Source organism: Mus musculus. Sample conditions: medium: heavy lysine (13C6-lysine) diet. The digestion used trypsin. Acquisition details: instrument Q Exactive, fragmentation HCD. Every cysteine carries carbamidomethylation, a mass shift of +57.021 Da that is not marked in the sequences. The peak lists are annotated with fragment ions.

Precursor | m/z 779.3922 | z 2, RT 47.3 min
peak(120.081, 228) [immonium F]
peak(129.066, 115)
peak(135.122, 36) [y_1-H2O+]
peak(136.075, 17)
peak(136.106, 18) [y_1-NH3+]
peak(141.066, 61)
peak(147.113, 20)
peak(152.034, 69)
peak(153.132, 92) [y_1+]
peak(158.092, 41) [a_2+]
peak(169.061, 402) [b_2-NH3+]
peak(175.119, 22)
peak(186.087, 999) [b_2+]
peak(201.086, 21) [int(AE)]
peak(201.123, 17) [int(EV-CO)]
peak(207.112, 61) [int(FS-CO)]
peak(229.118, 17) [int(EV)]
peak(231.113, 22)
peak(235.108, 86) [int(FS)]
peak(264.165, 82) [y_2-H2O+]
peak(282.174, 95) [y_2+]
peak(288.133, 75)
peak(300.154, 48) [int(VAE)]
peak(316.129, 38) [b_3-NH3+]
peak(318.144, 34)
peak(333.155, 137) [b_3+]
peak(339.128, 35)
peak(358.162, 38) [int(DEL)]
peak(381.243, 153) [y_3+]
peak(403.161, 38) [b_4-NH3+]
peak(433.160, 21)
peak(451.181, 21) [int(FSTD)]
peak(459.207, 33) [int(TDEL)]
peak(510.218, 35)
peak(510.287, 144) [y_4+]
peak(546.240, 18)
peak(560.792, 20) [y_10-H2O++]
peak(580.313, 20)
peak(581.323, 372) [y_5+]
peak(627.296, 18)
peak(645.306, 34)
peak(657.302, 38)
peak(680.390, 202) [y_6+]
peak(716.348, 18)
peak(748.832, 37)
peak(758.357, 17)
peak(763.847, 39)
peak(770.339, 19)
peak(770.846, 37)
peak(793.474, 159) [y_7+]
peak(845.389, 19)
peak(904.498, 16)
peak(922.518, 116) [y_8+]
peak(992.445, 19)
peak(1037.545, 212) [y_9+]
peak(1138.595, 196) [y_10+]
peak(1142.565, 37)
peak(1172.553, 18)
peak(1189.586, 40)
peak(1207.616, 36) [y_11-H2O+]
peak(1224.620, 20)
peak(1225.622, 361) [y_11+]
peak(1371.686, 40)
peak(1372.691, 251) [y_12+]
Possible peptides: {"GQFSTDELVAEVEK(+6.02)": "almost certain, 99%"}
Chemical formula: C61[13C]6H106N16O26; Precursor mass error: +2.1 ppm; Intensity explained: 82%; Cleavages seen: 12 of 13; Neutral mass: 1556.770 Da; Residues whose order the peaks leave open: G1-Q2